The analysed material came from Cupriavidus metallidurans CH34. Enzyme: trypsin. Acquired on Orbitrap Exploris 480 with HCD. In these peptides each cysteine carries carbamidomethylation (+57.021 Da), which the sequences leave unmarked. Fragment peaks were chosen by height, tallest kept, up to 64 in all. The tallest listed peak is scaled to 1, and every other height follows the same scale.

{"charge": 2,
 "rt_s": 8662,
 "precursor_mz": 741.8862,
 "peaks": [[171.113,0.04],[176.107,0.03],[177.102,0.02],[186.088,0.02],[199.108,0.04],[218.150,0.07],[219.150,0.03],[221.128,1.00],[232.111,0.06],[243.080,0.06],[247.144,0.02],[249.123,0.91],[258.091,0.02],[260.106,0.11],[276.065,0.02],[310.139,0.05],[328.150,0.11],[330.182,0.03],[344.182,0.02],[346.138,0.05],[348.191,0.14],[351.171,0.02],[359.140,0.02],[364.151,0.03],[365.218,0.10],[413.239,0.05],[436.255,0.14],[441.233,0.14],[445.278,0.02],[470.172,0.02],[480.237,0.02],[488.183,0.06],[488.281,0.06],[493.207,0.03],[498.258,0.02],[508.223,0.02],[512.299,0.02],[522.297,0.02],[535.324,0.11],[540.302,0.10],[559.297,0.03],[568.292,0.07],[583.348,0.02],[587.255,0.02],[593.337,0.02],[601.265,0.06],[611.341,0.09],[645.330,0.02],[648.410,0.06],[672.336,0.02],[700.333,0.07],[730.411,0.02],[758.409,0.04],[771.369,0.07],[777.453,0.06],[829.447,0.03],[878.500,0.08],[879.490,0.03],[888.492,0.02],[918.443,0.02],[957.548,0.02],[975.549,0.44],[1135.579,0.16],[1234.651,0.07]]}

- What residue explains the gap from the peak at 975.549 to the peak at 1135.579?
  The residue matching the gap of 160.030 is cysteine (C) with carbamidomethylation, residue mass 160.031.

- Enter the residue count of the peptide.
  13 residues long.

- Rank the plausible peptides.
  TFVCPTEIVAFAK (almost certain)

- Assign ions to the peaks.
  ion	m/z
a2	221.128
b2	249.123
y9	975.549
y10	1135.579
internal PTEI	441.233
y4	436.255
b3	348.191
internal PTE	328.150
internal VC	260.106
y5	535.324
y3	365.218
internal PTEIV	540.302
internal PTEIVA	611.341
y8	878.500
y2	218.150
y11	1234.651
y10^2	568.292
internal CPTE	488.183
internal VC-28	232.111
y9^2	488.281
y7	777.453
y6	648.410
internal PTE-18	310.139
internal EIVA	413.239
internal PT	199.108
internal VA	171.113
internal FV-28	219.150
y10-18^2	559.297
b3-18	330.182
internal CPT	359.140
y9-18	957.548
internal FV	247.144
internal CP	258.091
b4	508.223
internal TEI	344.182

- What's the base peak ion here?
  m/z 221.128 is assigned as a2, that is, the first 2 residues (TF), charge 1+, minus CO.

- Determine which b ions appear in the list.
  b2, b3 and b4.

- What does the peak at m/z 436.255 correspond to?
  Ion: y4. m/z: 436.255. Corresponds to the last 4 residues (AFAK), charge 1+.

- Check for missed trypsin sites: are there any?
  Zero missed sites.